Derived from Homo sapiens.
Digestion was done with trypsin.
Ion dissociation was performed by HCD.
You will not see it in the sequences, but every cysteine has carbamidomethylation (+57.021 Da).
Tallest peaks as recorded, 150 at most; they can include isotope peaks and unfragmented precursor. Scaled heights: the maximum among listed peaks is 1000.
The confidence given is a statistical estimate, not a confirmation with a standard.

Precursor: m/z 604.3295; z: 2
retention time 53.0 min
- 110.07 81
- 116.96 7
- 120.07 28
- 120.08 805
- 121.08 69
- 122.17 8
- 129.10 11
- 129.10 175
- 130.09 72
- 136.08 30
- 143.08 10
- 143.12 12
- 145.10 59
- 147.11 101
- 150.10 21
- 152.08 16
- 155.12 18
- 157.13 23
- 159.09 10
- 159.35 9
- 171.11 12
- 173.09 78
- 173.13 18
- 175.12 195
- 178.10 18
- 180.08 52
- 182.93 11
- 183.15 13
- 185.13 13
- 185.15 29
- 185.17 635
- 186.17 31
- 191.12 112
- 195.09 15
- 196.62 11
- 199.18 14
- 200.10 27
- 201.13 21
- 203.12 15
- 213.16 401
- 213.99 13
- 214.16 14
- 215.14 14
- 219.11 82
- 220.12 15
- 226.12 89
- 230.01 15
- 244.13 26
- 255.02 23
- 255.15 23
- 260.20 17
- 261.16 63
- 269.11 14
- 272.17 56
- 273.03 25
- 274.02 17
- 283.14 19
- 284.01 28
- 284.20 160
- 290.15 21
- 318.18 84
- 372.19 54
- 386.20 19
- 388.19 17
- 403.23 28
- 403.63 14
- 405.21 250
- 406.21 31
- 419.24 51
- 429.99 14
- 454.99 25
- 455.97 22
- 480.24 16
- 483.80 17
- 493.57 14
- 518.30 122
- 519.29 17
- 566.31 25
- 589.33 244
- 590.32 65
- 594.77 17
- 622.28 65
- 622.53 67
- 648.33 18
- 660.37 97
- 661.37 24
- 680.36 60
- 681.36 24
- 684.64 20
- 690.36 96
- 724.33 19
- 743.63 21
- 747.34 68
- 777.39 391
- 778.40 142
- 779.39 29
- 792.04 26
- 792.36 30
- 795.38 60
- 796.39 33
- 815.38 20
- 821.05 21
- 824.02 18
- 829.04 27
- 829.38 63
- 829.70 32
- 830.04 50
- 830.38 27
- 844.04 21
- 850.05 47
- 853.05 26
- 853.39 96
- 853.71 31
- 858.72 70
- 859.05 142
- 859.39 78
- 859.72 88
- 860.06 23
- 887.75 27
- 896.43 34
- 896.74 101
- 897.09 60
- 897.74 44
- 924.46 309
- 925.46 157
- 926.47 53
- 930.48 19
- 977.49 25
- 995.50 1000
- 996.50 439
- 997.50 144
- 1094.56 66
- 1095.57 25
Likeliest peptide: LVAFSTWIDR
Match confidence: firm
Also possible: -
Calculated monoisotopic mass: 1206.6397 Da
Error: +3.9 ppm
Matched intensity: 56%
Protein: Adenylate cyclase type 3 (ADCY3, O60266)
Location: 691-700
Protein's organism: Homo sapiens
Annotation: 120.08 (F immonium), 121.08 (F immonium iso1), 143.12 (internal VA-CO), 159.09 (W immonium), 171.11 (internal VA), 175.12 (y1), 185.17 (a2), 186.17 (a2 iso1), 191.12 (internal AF-CO), 213.16 (b2), 214.16 (b2 iso1), 219.11 (internal AF), 220.12 (internal AF iso1), 284.20 (b3), 290.15 (y2), 386.20 (y3-NH3), 403.23 (y3), 518.30 (b5), 690.36 (y5), 777.39 (y6), 778.40 (y6 iso1), 779.39 (y6 iso2), 924.46 (y7), 925.46 (y7 iso1), 926.47 (y7 iso2), 977.49 (y8-H2O), 995.50 (y8), 996.50 (y8 iso1), 997.50 (y8 iso2)